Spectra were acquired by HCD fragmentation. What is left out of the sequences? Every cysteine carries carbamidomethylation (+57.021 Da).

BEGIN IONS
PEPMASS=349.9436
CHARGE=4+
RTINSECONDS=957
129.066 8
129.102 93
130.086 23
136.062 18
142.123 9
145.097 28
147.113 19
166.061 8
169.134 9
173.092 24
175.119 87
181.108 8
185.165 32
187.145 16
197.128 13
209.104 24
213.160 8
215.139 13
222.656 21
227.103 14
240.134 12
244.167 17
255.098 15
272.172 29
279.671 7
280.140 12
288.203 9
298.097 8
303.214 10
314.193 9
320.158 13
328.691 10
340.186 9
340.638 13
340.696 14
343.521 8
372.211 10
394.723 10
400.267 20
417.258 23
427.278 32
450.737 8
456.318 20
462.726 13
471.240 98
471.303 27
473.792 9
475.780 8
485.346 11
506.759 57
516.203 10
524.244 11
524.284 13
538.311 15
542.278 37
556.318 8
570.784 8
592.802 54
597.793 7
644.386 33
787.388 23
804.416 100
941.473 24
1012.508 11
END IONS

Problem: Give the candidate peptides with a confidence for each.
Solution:
  VLTAAHCNLNKR (prob. 99%)

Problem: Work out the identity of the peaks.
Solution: 175.12 y1; 303.21 y2; 417.26 y3; 644.39 y5; 804.42 y6; 941.47 y7; 471.24 y7++; 1012.51 y8; 506.76 y8++; 542.28 y9++; 592.80 y10++; 213.16 b2; 787.39 y6-NH3; 462.73 y7-NH3++; 185.17 a2; 145.10 int TA-CO; 173.09 int TA; 181.11 int AH-CO; 187.15 int LT-CO; 197.13 int LT-H2O; 209.10 int AH; 215.14 int LT; 280.14 int AAH; 298.10 int HC